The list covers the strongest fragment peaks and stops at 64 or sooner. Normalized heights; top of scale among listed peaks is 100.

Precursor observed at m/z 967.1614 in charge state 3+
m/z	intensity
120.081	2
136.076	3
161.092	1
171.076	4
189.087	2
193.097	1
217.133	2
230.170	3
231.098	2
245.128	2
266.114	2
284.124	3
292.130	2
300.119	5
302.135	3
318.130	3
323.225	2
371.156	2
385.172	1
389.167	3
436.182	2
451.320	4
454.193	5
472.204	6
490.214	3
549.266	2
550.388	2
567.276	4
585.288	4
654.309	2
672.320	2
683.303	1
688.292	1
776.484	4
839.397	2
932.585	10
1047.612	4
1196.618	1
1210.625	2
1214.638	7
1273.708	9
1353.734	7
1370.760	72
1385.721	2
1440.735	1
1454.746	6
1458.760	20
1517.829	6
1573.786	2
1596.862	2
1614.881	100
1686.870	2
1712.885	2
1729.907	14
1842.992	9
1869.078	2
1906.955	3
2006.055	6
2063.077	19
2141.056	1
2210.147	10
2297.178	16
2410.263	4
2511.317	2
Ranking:
  STEATLSFGYLDPFPPEDRPEVK(tmtpro) 0.99
Molecular formula: C126[13C]7H200N28[15N]2O42
Monoisotopic mass: 2898.4612 Da
Precursor error: +0.4 ppm
Matched intensity: 83%
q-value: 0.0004
Precursor neutral mass: 2898.462 Da
Order taken from the database: S1-T2, P16-E17, P20-E21
Fragment annotation: 120.081 imm(F); 136.076 imm(Y); 161.092 a2; 171.076 b2-H2O; 189.087 b2; 217.133 internal PF-CO; 231.098 internal TE; 245.128 internal PF; 284.124 internal TEA-H2O; 292.130 internal SFG; 300.119 b3-H2O; 302.135 internal TEA; 318.130 b3; 371.156 b4-H2O; 389.167 b4; 451.320 y1; 472.204 b5-H2O; 490.214 b5; 550.388 y2; 585.288 b6-H2O; 672.320 b7-H2O; 683.303 internal PFPPED; 776.484 y4; 932.585 y5; 1047.612 y6; 1273.708 y8; 1353.734 y9-NH3; 1370.760 y9; 1517.829 y10; 1596.862 y11-H2O; 1614.881 y11; 1712.885 y12-NH3; 1729.907 y12; 1842.992 y13; 2006.055 y14; 2063.077 y15; 2210.147 y16; 2297.178 y17; 2410.263 y18; 2511.317 y19

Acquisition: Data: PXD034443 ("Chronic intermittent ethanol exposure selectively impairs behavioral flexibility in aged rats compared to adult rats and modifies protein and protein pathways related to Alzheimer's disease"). The sample analysed here came from Rattus norvegicus. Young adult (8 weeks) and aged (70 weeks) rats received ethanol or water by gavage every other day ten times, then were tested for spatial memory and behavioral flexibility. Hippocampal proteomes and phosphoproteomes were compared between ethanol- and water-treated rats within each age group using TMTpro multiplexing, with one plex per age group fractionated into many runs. Sample conditions: material: hippocampus; time: young adult (8 weeks old at start); tmt mix: ethanol gavage and water gavage rats; fraction: 17. Protein digestion was performed with trypsin. Which instrument? Q Exactive HF.